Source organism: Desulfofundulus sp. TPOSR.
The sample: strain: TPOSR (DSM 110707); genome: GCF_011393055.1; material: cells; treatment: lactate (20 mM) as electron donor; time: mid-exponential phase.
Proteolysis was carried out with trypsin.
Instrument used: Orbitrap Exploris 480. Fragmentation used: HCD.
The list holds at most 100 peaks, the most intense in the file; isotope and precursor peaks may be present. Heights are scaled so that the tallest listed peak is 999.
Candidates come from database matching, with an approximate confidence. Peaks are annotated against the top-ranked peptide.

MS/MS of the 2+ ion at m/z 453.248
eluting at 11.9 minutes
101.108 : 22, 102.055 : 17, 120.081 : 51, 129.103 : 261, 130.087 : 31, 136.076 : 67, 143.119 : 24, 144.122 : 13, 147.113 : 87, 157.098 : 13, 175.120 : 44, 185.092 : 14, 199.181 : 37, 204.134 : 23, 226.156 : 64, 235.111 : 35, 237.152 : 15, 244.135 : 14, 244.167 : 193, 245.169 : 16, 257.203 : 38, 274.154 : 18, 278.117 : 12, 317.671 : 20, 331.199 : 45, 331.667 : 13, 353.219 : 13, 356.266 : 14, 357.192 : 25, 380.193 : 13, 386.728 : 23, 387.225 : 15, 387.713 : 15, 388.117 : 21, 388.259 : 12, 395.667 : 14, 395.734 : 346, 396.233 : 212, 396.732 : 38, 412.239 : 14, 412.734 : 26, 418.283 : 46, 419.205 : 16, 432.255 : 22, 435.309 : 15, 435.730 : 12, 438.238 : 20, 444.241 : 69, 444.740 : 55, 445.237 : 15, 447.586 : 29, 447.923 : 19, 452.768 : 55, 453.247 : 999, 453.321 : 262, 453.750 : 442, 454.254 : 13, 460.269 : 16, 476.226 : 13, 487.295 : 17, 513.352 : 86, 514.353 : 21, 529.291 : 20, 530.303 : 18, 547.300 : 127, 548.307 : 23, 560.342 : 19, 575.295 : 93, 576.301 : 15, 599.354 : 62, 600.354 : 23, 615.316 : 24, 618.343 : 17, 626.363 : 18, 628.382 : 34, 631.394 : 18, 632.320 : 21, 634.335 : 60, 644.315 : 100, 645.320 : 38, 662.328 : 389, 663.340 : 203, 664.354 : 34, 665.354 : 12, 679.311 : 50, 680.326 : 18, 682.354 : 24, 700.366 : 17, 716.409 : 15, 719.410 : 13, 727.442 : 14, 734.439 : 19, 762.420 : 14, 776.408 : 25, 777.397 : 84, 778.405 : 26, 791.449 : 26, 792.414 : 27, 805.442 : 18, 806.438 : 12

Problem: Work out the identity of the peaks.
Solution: 101.108 (immonium K); 120.081 (immonium F); 129.103 (y1-H2O); 130.087 (y1-NH3); 147.113 (y1); 157.098 (internal GV); 185.092 (internal SP); 226.156 (y2-H2O); 235.111 (a2); 244.167 (y2); 245.169 (y2 isotope); 331.199 (y3); 331.667 (b6²⁺); 380.193 (b7²⁺); 386.728 (y7-H2O²⁺); 387.225 (y7-NH3²⁺); 395.734 (y7²⁺); 396.233 (y7²⁺ isotope); 396.732 (y7²⁺ 2nd isotope); 419.205 (b3); 444.241 (precursor-H2O²⁺); 444.740 (precursor-H2O²⁺ isotope); 453.247 (precursor²⁺); 453.750 (precursor²⁺ isotope); 454.254 (precursor²⁺ 2nd isotope); 460.269 (internal FRGV); 476.226 (b4); 487.295 (y5); 547.300 (a5); 548.307 (a5 isotope); 575.295 (b5); 576.301 (b5 isotope); 626.363 (y6-NH3); 634.335 (a6); 644.315 (b6-H2O); 645.320 (b6-H2O isotope); 662.328 (b6)

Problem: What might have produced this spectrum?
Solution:
1. DFRGVSPK (prob. 99%)

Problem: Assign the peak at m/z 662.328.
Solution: The peak at m/z 662.328 belongs to b6, i.e. the first 6 residues (DFRGVS), charge 1+.